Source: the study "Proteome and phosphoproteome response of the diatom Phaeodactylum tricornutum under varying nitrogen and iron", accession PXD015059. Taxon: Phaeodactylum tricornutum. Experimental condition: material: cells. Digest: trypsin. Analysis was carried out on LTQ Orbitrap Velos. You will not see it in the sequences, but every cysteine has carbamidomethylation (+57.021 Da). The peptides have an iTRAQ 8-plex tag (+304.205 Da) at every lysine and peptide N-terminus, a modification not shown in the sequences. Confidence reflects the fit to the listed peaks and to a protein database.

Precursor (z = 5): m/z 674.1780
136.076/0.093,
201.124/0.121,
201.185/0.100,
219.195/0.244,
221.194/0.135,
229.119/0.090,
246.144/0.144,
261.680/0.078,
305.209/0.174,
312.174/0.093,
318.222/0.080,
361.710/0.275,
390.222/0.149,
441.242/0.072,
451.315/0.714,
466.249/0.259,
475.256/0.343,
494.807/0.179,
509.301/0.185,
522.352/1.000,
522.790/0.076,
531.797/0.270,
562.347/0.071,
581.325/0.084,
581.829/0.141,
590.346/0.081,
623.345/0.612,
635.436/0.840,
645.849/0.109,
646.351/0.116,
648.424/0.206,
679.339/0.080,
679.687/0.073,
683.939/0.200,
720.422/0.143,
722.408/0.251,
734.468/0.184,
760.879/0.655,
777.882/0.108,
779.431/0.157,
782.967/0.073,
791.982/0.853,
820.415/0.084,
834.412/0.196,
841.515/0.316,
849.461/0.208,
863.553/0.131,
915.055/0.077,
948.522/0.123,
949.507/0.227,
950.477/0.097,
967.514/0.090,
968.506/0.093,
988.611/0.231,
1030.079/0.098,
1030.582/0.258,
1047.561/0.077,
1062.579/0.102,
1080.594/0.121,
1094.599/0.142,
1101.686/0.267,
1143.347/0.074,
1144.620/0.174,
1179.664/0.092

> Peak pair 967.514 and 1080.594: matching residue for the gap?
A gap of 113.080 fits leucine or isoleucine (L/I), residue mass 113.084.

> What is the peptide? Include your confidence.
GFNVGTSLVEDDFVDTAKEVLAK [very strong]

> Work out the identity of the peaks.
- SL internal, 201.124
- VE internal, 229.119
- y2^2+, 261.680
- cleaved tag, 305.209
- y3^2+, 318.222
- y1, 451.315
- b2, 509.301
- y2, 522.352
- KE internal, 562.347
- b3, 623.345
- y3, 635.436
- y6^2+, 648.424
- y7^2+, 683.939
- b4, 722.408
- y8^2+, 734.468
- b5, 779.431
- y9-18^2+, 782.967
- y9^2+, 791.982
- y10^2+, 841.515
- y5, 863.553
- y11^2+, 915.055
- b7-18, 949.507
- b7-17, 950.477
- b7, 967.514
- y13^2+, 1030.079
- b8-18, 1062.579
- b8, 1080.594
- y14^2+, 1094.599
- b9, 1179.664